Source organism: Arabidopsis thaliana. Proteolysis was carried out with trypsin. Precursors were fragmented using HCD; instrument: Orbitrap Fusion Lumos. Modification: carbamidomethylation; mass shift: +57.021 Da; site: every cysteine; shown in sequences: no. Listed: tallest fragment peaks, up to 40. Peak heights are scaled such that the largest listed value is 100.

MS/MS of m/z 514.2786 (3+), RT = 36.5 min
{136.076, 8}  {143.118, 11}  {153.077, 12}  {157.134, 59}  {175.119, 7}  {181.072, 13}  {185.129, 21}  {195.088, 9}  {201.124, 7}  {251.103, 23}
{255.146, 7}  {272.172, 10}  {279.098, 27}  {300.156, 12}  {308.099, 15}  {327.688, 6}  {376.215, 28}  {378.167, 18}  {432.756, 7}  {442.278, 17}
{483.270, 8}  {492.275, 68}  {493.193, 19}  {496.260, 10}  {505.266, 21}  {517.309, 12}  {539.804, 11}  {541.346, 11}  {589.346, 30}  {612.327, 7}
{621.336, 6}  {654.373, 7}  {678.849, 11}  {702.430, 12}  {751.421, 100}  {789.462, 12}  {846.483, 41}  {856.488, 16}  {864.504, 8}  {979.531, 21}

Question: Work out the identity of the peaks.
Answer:
* 175.119 = y(1) +R
* 517.309 = y(4) +TQI
* 654.373 = y(5) +H
* 327.688 = y(5)++
* 751.421 = y(6) +P
* 376.215 = y(6)++
* 864.504 = y(7) +I
* 432.756 = y(7)++
* 979.531 = y(8) +D
* 539.804 = y(9)++ +V
* 621.336 = y(10)++ +Y
* 678.849 = y(11)++ +D
* 185.129 = b(2) +AL
* 300.156 = b(3) +D
* 612.327 = y(10)-H2O++
* 157.134 = a(2)
* 251.103 = internal DY-CO
* 279.098 = internal DY
* 378.167 = internal DYV
* 493.193 = internal DYVD
* 136.076 = imm. Y

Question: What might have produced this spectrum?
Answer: ALDYVDIPHTQIR
Posterior probability: 0.99

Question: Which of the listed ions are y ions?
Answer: y1, y4, y5, y6, y7, y8, y9, y10 and y11.

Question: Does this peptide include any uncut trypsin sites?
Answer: The peptide contains none.